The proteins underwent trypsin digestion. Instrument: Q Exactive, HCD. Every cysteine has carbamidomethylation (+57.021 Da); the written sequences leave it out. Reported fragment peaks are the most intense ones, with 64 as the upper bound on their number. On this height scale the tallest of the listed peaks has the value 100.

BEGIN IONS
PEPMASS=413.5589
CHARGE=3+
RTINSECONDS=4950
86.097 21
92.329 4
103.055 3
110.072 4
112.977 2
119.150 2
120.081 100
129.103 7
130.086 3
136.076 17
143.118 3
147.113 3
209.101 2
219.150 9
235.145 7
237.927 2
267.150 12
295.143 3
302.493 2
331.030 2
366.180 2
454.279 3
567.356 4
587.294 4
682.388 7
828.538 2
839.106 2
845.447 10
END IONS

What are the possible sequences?
FFVYDLHAVK, secure

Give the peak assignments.
imm F 120.08; imm L/I 86.10; imm Y 136.08; a_2+ 267.15; y_7+ 845.45; y_6+ 682.39; y_1-H2O+ 129.10; imm H 110.07; y_5+ 567.36; y_1+ 147.11; y_4+ 454.28; b_2+ 295.14; y_1-NH3+ 130.09; HA internal 209.10

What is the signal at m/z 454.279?
It is y_4+ at m/z 454.279: the last 4 residues (HAVK), charge 1+.

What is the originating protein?
Ubiquitin-associated domain-containing protein 2 (Ubac2, Q8R1K1), residues 40 to 49.

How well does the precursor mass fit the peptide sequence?
The error is +4.3 ppm, given a calculated m/z of 413.5571.

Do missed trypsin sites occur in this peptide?
Count: 0.